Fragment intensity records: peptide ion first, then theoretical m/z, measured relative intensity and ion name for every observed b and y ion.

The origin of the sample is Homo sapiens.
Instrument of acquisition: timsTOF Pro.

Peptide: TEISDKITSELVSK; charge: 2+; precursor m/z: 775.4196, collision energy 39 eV
231.0975  0.670 <b2>
234.1448  0.376 <y2>
333.2133  0.560 <y3>
344.1816  0.395 <b3>
431.2137  0.532 <b4>
446.2973  0.560 <y4>
546.2406  0.826 <b5>
575.3399  0.248 <y5>
662.3719  0.596 <y6>
674.3356  1.000 <b6>
763.4196  0.431 <y7>
787.4196  0.404 <b7>
876.5037  0.220 <y8>
888.4673  0.459 <b8>
975.4993  0.211 <b9>
1004.5986  0.339 <y9>
1104.5419  0.404 <b10>
1119.6256  0.193 <y10>
1206.6576  0.110 <y11>
1217.6260  0.431 <b11>
1316.6943  0.376 <b12>
1319.7417  0.092 <y12>

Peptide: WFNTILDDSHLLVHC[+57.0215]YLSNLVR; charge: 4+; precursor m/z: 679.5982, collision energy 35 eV
334.1550  0.566 <b2>
351.2189  0.245 <y6 2+>
448.1979  0.189 <b3>
501.3144  0.545 <y4>
512.7659  0.566 <y8 2+>
549.2456  0.336 <b4>
581.2953  0.378 <y9 2+>
588.3464  0.650 <y5>
671.8250  0.420 <b11 2+>
687.3715  0.448 <y11 2+>
701.4304  0.573 <y6>
743.9136  0.364 <y12 2+>
812.4431  0.357 <y13 2+>
846.4307  0.161 <b14 2+>
855.9590  0.196 <y14 2+>
864.4938  0.552 <y7>
890.4407  0.168 <b7>
913.4725  0.539 <y15 2+>
970.9860  1.000 <y16 2+>
1024.5244  0.350 <y8>
1027.5281  0.490 <y17 2+>
1084.0701  0.266 <y18 2+>
1134.5939  0.168 <y19 2+>
1161.5834  0.273 <y9>
1260.6517  0.238 <y10>

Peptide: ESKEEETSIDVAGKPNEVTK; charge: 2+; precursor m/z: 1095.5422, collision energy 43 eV
474.2195  0.793 <b4>
476.2715  0.413 <y4>
687.3672  0.651 <y6>
732.3046  0.365 <b6>
815.4622  0.889 <y7>
872.4836  0.683 <y8>
943.5208  0.762 <y9>
1042.5891  0.175 <y10>
1148.4954  0.175 <b10>
1157.6161  0.159 <y11>
1247.5637  1.000 <b11>
1503.7173  0.349 <b14>